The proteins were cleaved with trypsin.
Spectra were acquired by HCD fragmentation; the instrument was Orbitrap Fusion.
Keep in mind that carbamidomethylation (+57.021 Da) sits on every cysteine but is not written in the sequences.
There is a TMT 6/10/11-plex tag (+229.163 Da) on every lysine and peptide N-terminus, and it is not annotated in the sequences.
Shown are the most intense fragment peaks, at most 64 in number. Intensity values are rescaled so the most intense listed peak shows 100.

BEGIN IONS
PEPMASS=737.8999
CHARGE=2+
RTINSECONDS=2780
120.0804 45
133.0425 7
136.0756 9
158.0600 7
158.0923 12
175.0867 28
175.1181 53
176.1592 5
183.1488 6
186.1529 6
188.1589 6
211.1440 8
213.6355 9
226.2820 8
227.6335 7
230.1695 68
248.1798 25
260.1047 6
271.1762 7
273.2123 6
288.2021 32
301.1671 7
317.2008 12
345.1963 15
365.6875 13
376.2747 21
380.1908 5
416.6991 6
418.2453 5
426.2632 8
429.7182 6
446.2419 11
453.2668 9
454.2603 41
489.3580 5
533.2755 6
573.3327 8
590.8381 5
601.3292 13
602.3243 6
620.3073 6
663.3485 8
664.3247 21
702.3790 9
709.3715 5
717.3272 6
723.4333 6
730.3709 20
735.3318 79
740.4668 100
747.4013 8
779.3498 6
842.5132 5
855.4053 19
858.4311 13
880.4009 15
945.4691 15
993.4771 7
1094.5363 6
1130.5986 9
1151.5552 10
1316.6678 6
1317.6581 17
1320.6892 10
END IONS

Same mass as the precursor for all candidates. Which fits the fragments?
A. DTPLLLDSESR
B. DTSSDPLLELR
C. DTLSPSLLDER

B, which is DTSSDPLLELR. Count of matched b and y ions: 4 for A, 10 for B and 4 for C.

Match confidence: very high, 99%
Labelled peaks:
y1-NH3: 158.0923
y1: 175.1181
whole tag: 230.1695
y2-NH3: 271.1762
y2: 288.2021
a1: 317.2008
b1: 345.1963
a2: 418.2453
b2: 446.2419
int PLLE: 453.2668
b3: 533.2755
b4: 620.3073
b5-H2O: 717.3272
y6-NH3: 723.4333
b5: 735.3318
y6: 740.4668
b7: 945.4691
y10: 1130.5986